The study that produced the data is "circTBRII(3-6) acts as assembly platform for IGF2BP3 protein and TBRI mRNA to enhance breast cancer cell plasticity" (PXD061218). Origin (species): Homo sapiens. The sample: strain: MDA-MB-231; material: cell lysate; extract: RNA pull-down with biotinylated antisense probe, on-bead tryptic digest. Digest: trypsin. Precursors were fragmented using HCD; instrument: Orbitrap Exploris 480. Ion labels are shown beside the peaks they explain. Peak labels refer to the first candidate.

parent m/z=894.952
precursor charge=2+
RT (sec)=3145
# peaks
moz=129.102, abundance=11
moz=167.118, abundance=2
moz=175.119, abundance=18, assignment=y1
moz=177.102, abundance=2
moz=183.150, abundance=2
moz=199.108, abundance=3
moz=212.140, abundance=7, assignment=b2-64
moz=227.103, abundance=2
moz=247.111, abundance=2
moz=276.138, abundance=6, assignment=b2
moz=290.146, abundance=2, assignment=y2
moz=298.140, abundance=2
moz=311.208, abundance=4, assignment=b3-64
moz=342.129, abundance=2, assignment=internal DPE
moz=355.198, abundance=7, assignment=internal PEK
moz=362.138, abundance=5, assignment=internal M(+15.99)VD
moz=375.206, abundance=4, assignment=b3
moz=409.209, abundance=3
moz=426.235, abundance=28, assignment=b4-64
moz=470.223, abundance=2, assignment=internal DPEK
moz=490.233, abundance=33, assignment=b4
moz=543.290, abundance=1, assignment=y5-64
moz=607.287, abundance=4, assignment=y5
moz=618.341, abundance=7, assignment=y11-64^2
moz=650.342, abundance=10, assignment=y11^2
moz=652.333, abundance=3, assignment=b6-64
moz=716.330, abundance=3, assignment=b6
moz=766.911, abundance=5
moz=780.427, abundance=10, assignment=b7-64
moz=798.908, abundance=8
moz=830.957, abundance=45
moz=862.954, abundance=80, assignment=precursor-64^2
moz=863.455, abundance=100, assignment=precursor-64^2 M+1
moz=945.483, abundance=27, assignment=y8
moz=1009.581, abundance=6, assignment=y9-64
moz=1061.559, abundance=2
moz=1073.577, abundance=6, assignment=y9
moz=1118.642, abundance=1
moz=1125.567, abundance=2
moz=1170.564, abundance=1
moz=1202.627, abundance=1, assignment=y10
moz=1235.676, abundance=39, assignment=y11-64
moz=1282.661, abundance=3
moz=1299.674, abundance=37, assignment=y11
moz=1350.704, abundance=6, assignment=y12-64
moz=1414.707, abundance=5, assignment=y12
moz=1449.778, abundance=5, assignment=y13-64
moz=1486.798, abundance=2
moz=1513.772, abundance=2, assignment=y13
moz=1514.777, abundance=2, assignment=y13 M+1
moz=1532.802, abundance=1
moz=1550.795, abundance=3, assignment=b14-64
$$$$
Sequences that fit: {"KM(+15.99)VDPEKPQLGM(+15.99)IDR": "near certain, 99%"}
Chemical formula: C75H129N21O25S2
Intensity explained: 83%
Bond coverage: 9 of 14
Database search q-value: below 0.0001
Source protein: Poly [ADP-ribose] polymerase 1 (PARP1, P09874)
Residues: 142-156
Neutral mass: 1787.889 Da
Order taken from the database: K1-M2, P8-L10, G11-I13